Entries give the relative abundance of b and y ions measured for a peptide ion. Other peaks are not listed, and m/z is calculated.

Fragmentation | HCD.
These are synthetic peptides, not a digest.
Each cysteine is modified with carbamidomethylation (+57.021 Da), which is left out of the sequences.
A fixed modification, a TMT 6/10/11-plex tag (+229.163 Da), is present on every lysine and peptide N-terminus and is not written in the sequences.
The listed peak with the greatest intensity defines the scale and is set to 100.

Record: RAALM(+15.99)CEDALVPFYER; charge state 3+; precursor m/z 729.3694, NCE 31
175.119 34 y(1)
193.639 3 b(1)^2
264.676 3 b(3)^2
304.162 3 y(2)
321.218 6 b(4)^2
356.177 19 y(5)^2
386.271 2 b(1)
394.736 5 b(5)^2
457.308 1 b(2)
467.225 10 y(3)
474.751 2 b(6)^2
528.346 2 b(3)
539.273 5 b(7)^2
596.786 53 b(8)^2
614.293 16 y(4)
632.305 31 b(9)^2
641.430 5 b(4)
688.847 14 b(10)^2
711.346 100 y(5)
738.381 5 b(11)^2

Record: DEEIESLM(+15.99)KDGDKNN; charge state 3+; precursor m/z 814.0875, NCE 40
133.061 6 y(1)
345.197 88 b(1)
474.240 51 b(2)
603.282 100 b(3)
604.362 34 y(3)
624.851 7 y(7)^2
698.369 2 y(8)^2
716.366 38 b(4)
719.389 3 y(4)
775.413 2 b(9)^2
776.410 27 y(5)
832.926 2 b(10)^2
845.409 43 b(5)
891.437 7 y(6)
932.441 25 b(6)
1045.525 11 b(7)
1097.579 2 b(13)^2

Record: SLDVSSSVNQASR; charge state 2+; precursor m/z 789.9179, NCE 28
175.119 13 y(1)
262.151 5 y(2)
317.202 22 b(1)
333.188 4 y(3)
430.286 17 b(2)
545.313 100 b(3)
644.382 21 b(4)
731.414 15 b(5)
761.390 13 y(7)
818.446 6 b(6)
848.422 12 y(8)
905.478 8 b(7)
935.454 27 y(9)
1004.546 11 b(8)
1034.522 64 y(10)
1149.549 15 y(11)
1246.648 7 b(10)
1262.634 13 y(12)
1404.717 9 b(12)

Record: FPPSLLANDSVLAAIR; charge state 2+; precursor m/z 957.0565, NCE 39
175.119 59 y(1)
288.203 7 y(2)
359.240 5 y(3)
377.239 100 b(1)
430.277 5 y(4)
474.291 9 b(2)
543.361 7 y(5)
642.430 5 y(6)
658.376 5 b(4)
720.414 7 y(14)^2
729.462 66 y(7)
768.941 50 y(15)^2
771.460 11 b(5)
844.489 16 y(8)
884.544 7 b(6)
955.581 5 b(7)
958.532 11 y(9)
1029.569 25 y(10)
1142.653 16 y(11)
1184.651 5 b(9)
1255.737 7 y(12)
1342.769 14 y(13)
1439.822 18 y(14)
1536.874 50 y(15)

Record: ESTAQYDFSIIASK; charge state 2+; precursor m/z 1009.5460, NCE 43
359.213 100 b(1)
376.276 64 y(1)
446.245 71 b(2)
463.308 76 y(2)
534.345 77 y(3)
547.292 89 b(3)
618.330 76 b(4)
647.429 39 y(4)
746.388 88 b(5)
760.513 10 y(5)
847.545 12 y(6)
909.452 22 b(6)
994.613 14 y(7)
1024.479 79 b(7)
1109.640 6 y(8)
1171.547 19 b(8)
1258.579 21 b(9)
1371.663 5 b(10)

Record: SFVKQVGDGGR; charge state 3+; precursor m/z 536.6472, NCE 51
175.119 48 y(1)
232.140 4 y(2)
289.162 100 y(3)
317.202 28 b(1)
404.189 7 y(4)
460.802 12 b(4)^2
461.210 7 y(5)
464.271 34 b(2)
524.831 5 b(5)^2
560.279 4 y(6)
563.339 19 b(3)
688.337 3 y(7)

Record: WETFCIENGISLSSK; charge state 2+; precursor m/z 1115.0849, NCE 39
376.276 87 y(1)
416.250 67 b(1)
463.308 57 y(2)
545.292 100 b(2)
550.340 82 y(3)
646.340 62 b(3)
663.424 24 y(4)
750.456 69 y(5)
793.408 42 b(4)
920.561 29 y(7)
953.439 61 b(5)
1034.604 26 y(8)
1066.523 15 b(6)
1163.647 15 y(9)
1195.566 15 b(7)
1276.731 6 y(10)
1309.608 9 b(8)